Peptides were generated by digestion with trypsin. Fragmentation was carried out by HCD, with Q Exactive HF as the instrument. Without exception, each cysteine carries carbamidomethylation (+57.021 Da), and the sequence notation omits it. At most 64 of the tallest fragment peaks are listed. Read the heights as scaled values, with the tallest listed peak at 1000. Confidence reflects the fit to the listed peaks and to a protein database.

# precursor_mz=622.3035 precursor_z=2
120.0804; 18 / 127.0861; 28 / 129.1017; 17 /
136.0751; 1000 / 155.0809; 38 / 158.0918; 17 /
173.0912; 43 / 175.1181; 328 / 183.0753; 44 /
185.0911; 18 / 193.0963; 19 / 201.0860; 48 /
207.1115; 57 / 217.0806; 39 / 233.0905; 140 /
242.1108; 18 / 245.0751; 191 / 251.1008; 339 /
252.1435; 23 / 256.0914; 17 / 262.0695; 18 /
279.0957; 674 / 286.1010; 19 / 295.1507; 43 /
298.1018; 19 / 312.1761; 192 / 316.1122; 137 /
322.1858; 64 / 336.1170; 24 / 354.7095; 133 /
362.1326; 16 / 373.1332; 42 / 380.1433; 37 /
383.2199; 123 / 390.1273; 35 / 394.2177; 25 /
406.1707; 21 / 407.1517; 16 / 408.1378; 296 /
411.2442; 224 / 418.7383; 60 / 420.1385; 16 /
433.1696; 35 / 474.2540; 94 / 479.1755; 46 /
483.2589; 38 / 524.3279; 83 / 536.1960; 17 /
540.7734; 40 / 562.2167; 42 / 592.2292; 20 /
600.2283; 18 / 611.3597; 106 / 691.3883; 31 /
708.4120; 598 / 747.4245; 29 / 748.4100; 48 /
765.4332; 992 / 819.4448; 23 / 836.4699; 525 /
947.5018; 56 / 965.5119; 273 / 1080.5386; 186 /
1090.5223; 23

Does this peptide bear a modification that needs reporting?
Negative.

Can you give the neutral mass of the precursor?
The m/z less the proton mass (1.00728), all multiplied by 2, is 1242.592 Da.

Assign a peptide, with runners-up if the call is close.
YDEAGPSIVHR
Confidence: 0.99

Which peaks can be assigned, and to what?
int(GP-CO) 127.0861, immonium Y 136.0751, int(GP) 155.0809, y1-NH3 158.0918, int(EA-CO) 173.0912, y1 175.1181, int(EA-H2O) 183.0753, int(PS) 185.0911, int(EA) 201.0860, int(DE-CO) 217.0806, int(GPS) 242.1108, int(DE) 245.0751, a2 251.1008, b2 279.0957, y2-NH3 295.1507, int(DEA-H2O) 298.1018, y2 312.1761, int(DEA) 316.1122, y6²⁺ 354.7095, int(DEAG) 373.1332, a3 380.1433, y7²⁺ 383.2199, b3-H2O 390.1273, y3-NH3 394.2177, b3 408.1378, y3 411.2442, y8²⁺ 418.7383, y9-H2O²⁺ 474.2540, b4 479.1755, y9²⁺ 483.2589, y4 524.3279, b5 536.1960, y10²⁺ 540.7734, y5 611.3597, y6-NH3 691.3883, y6 708.4120, y7-H2O 747.4245, y7-NH3 748.4100, y7 765.4332, y8-NH3 819.4448, y8 836.4699, y9-H2O 947.5018, y9 965.5119, y10 1080.5386

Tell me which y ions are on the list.
y1, y2, y3, y4, y5, y6, y7, y8, y9 and y10.

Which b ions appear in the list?
b2, b3, b4 and b5.

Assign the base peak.
The ion immonium Y accounts for m/z 136.0751: the immonium ion of tyrosine.

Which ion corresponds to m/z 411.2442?
The identity of the m/z 411.2442 peak is y3: the last 3 residues (VHR), charge 1+.